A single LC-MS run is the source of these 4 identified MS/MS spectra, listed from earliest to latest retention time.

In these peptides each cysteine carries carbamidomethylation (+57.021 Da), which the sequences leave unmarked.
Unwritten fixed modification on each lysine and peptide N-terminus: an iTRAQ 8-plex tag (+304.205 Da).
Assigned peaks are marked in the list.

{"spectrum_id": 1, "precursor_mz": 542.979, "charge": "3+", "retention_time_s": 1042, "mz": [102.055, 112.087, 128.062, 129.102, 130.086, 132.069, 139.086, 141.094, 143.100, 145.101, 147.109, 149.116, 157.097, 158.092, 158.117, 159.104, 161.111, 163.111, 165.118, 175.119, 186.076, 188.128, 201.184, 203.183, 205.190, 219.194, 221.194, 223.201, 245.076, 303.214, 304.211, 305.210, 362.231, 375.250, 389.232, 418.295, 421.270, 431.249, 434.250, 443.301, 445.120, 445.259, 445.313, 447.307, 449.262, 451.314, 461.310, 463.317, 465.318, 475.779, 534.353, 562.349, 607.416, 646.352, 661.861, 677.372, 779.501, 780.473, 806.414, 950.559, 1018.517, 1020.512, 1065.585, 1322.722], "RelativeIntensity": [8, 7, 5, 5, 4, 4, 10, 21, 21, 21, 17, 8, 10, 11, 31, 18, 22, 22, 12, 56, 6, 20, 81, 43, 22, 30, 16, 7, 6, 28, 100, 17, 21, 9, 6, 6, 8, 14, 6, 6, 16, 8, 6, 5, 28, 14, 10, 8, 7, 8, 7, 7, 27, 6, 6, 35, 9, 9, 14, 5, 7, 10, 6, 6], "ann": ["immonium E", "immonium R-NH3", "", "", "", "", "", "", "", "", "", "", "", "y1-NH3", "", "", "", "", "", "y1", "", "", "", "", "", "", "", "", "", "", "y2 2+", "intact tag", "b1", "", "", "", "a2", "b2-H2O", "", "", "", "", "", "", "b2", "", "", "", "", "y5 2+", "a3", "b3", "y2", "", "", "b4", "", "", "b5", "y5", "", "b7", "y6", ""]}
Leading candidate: GSIDEVDKR, 0.99
Modified residues: only the fixed ones; Molecular formula: C55[13C]14H119N19[15N]2O23; Calculated mass: 1625.9198 Da; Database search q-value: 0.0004; Order not shown by the fragments: V6-D7

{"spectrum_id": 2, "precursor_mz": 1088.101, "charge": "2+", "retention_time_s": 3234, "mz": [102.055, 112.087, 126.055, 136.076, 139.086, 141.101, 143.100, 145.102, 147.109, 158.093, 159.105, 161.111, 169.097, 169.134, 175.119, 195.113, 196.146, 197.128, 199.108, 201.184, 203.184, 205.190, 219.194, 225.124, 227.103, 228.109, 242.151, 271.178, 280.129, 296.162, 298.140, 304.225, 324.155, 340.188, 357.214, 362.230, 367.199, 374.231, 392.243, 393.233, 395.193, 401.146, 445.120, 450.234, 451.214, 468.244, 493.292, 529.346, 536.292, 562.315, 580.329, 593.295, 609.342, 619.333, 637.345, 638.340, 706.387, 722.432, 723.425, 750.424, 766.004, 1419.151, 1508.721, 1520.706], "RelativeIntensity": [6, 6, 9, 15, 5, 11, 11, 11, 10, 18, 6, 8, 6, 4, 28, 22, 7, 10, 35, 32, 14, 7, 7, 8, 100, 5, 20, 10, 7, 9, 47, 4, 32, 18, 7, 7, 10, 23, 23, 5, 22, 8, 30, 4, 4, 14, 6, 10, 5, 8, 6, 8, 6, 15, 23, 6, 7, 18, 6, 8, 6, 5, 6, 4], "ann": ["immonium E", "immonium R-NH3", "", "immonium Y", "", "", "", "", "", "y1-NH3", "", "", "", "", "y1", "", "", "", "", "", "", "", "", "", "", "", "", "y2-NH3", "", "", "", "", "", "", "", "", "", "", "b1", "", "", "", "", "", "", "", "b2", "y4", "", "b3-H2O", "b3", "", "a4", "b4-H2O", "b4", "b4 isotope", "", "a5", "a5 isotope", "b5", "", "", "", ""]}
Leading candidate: STSGLLYPPEAPELQIR, 0.90
Modified residues: only the fixed ones; Molecular formula: C91[13C]7H159N24[15N]O30; Calculated mass: 2174.1890 Da; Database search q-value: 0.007; Order not shown by the fragments: L6-E13, L14-I16

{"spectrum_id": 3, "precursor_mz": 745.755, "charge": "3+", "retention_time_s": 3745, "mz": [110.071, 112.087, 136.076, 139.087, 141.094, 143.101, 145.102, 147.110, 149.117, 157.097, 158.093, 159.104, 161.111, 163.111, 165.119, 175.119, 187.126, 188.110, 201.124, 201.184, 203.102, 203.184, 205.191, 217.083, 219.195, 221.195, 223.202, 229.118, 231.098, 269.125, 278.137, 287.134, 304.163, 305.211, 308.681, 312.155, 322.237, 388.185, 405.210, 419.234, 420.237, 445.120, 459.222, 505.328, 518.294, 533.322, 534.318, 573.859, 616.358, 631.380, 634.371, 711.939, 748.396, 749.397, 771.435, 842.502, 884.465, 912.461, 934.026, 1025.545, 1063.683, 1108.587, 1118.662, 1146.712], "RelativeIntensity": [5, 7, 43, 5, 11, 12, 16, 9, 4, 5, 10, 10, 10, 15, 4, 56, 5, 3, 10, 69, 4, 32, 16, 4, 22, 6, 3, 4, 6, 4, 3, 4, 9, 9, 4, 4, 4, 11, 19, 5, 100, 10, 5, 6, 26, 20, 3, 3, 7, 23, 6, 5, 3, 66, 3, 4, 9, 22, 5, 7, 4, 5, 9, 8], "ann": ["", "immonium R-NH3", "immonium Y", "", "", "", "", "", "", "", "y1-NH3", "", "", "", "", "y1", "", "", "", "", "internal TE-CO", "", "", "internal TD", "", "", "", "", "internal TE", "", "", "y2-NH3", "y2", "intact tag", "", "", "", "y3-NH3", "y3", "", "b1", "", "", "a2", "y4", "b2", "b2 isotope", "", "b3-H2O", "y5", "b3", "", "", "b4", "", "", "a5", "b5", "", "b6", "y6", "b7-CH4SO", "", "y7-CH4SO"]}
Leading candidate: DLTDYLM[Oxidation]KILTER, 0.99
Modified residues: oxidation on M7; Molecular formula: C85[13C]14H167N23[15N]2O30S; Calculated mass: 2234.2442 Da; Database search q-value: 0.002; Order not shown by the fragments: none

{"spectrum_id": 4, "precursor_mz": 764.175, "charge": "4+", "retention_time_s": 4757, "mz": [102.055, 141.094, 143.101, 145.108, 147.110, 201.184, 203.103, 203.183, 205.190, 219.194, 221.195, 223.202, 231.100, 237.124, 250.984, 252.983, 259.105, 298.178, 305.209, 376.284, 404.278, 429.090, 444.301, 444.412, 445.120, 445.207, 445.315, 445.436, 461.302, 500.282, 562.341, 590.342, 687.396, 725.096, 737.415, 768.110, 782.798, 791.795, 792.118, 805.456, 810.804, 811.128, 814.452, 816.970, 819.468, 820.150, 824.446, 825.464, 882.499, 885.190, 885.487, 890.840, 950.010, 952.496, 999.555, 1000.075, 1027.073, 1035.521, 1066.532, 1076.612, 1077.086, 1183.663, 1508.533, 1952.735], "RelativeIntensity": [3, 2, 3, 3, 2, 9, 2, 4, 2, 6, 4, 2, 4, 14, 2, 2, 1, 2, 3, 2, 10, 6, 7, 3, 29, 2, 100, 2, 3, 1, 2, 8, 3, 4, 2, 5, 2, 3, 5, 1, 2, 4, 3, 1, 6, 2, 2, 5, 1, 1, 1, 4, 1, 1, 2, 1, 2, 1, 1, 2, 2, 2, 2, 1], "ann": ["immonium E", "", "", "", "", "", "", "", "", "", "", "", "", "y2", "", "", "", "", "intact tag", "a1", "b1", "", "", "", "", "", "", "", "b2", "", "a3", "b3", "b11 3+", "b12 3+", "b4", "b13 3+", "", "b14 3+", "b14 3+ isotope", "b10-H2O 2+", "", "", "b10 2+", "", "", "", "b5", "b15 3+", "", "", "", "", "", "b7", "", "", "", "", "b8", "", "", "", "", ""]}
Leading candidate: VGEFSGANKEKLEATITEFA, 0.98
Modified residues: only the fixed ones; Molecular formula: C116[13C]21H221N32[15N]3O42; Calculated mass: 3052.6849 Da; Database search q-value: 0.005; Order not shown by the fragments: G6-A7, K9-E10, I16-E18, F19-A20

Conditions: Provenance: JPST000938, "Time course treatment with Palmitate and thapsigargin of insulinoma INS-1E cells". Sampled organism(s): Rattus rattus. Rat INS-1E insulinoma cells were treated with palmitate or thapsigargin over a time course (0, 4, 16, 24 h) in biological duplicate, each set labelled with iTRAQ 8-plex. The study maps the beta-cell proteome response to lipotoxicity and ER stress. Conditions of this sample: material: INS-1E insulinoma cells; strain: INS-1E. Proteolytic enzyme: trypsin. Fragmentation by HCD; spectra measured on LTQ Orbitrap Velos.